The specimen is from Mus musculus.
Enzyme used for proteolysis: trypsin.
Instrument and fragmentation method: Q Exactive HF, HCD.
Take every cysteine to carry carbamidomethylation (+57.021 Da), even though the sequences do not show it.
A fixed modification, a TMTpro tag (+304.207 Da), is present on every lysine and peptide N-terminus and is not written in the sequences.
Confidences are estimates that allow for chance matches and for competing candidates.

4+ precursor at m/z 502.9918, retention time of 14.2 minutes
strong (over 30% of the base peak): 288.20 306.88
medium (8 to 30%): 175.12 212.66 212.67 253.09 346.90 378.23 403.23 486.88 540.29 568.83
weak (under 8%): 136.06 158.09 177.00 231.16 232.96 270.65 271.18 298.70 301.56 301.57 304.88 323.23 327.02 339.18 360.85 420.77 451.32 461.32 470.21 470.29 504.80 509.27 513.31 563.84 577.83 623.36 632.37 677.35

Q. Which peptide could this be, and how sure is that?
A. RQPS[+79.9663]IAS[+79.9663]QHHDIR
Reliability: 0.99

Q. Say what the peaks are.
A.
158.09  y(1)-17
175.12  y(1)
231.16  b(1)^2
253.09  int HD
270.65  y(4)^2
271.18  y(2)-17
288.20  y(2)
339.18  y(5)^2
378.23  b(4)-98^2
403.23  y(3)
461.32  b(1)
470.29  b(6)-98^2
540.29  y(4)
677.35  y(5)

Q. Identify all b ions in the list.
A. b1.

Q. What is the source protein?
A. ATPase, Ca++ transporting, plasma membrane 1 (Atp2b1, A0A1W2P772), residues 204 to 216.